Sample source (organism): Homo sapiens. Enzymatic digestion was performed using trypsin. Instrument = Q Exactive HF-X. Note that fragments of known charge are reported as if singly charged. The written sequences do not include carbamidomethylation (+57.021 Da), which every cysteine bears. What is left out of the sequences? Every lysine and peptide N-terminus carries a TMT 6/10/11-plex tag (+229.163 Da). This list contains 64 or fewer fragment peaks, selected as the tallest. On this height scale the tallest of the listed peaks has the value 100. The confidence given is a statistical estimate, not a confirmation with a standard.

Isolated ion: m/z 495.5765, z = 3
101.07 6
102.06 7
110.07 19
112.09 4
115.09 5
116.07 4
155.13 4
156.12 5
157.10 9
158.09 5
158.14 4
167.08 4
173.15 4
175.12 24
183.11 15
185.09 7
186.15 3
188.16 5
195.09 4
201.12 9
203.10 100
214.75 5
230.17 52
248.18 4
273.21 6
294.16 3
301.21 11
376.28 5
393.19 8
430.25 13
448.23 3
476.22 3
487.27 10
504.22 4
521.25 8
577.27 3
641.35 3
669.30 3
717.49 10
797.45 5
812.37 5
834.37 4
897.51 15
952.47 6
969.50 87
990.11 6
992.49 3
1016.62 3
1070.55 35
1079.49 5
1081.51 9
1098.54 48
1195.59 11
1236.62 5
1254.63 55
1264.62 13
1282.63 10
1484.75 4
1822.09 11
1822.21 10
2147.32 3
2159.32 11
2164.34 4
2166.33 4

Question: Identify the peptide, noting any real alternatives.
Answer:
1. AEGPGRGDEPSPS: high

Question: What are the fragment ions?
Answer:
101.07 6 unassigned
102.06 7 immonium E
110.07 19 unassigned
112.09 4 immonium R-NH3
115.09 5 unassigned
116.07 4 unassigned
155.13 4 unassigned
156.12 5 unassigned
157.10 9 unassigned
158.09 5 unassigned
158.14 4 unassigned
167.08 4 unassigned
173.15 4 unassigned
175.12 24 unassigned
183.11 15 unassigned
185.09 7 y2-H2O
186.15 3 unassigned
188.16 5 unassigned
195.09 4 unassigned
201.12 9 unassigned
203.10 100 y2
214.75 5 unassigned
230.17 52 whole tag
248.18 4 unassigned
273.21 6 a1
294.16 3 unassigned
301.21 11 b1
376.28 5 unassigned
393.19 8 unassigned
430.25 13 b2
448.23 3 unassigned
476.22 3 unassigned
487.27 10 b3
504.22 4 unassigned
521.25 8 unassigned
577.27 3 unassigned
641.35 3 b5
669.30 3 unassigned
717.49 10 unassigned
797.45 5 b6
812.37 5 unassigned
834.37 4 unassigned
897.51 15 unassigned
952.47 6 b8-NH3
969.50 87 b8
990.11 6 unassigned
992.49 3 unassigned
1016.62 3 unassigned
1070.55 35 a9
1079.49 5 unassigned
1081.51 9 b9-NH3
1098.54 48 b9
1195.59 11 b10
1236.62 5 unassigned
1254.63 55 a11
1264.62 13 b11-H2O
1282.63 10 b11
1484.75 4 unassigned
1822.09 11 unassigned
1822.21 10 unassigned
2147.32 3 unassigned
2159.32 11 unassigned
2164.34 4 unassigned
2166.33 4 unassigned

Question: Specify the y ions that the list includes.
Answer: y2.

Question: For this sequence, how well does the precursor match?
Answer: m/z calculated: 495.5775. Resulting error: -2.0 ppm.